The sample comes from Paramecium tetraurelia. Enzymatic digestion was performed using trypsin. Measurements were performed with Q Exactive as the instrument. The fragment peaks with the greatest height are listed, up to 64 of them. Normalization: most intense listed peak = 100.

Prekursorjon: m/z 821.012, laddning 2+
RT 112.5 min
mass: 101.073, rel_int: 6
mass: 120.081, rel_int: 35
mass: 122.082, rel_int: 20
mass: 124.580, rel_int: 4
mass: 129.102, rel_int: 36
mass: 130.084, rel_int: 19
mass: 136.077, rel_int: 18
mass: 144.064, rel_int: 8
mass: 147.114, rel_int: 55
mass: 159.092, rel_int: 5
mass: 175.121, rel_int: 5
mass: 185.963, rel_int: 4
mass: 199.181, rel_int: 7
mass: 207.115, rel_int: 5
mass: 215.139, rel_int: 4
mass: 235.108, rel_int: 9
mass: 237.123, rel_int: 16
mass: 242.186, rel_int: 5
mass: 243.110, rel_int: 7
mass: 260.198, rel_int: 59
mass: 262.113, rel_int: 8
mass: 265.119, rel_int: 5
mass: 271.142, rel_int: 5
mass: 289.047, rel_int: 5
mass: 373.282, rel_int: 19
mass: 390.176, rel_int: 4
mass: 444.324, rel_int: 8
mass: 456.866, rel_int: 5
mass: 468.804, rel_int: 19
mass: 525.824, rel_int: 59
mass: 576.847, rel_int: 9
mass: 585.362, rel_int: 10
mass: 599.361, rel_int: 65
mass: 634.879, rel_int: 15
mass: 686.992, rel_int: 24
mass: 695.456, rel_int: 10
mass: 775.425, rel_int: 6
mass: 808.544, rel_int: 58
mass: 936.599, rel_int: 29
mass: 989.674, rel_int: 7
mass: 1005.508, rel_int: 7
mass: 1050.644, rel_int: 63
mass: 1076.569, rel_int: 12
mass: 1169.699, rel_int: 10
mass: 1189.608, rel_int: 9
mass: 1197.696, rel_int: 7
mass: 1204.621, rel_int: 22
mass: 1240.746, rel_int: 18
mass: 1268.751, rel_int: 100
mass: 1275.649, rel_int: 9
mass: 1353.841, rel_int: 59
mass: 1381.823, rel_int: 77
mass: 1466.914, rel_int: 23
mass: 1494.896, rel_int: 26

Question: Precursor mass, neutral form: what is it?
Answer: 1640.009 Da; that is (m/z − 1.00728) times 2.

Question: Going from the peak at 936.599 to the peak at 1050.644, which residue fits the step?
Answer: Measured gap 114.045 versus residue mass 114.043: a match to asparagine (N).

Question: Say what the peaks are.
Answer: 1268.75 -> b11, 1381.82 -> b12, 599.36 -> b10²⁺, 1050.64 -> b9, 1353.84 -> a12, 525.82 -> b9²⁺, 260.20 -> y2, 808.54 -> b7, 147.11 -> y1, 129.10 -> y1-H2O, 120.08 -> immonium F, 936.60 -> b8, 468.80 -> b8²⁺, 130.08 -> y1-NH3, 373.28 -> y3, 634.88 -> b11²⁺, 695.46 -> b6, 444.32 -> y4, 1197.70 -> b10, 243.11 -> int. QN, 101.07 -> immonium Q, 242.19 -> y2-H2O, 390.18 -> int. QNF

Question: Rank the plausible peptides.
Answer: VLRVNLIQNFAIIK
Reliability: 0.99

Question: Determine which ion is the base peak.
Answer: Ion b11 is the peak at m/z 1268.751: the first 11 residues (VLRVNLIQNFA), charge 1+.

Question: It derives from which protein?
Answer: KOW domain-containing protein (GSPATT00023145001, A0E3V5), residues 211 to 224.

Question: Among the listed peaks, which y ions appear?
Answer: y1, y2, y3 and y4.

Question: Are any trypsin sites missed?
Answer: 1 missed, following R3.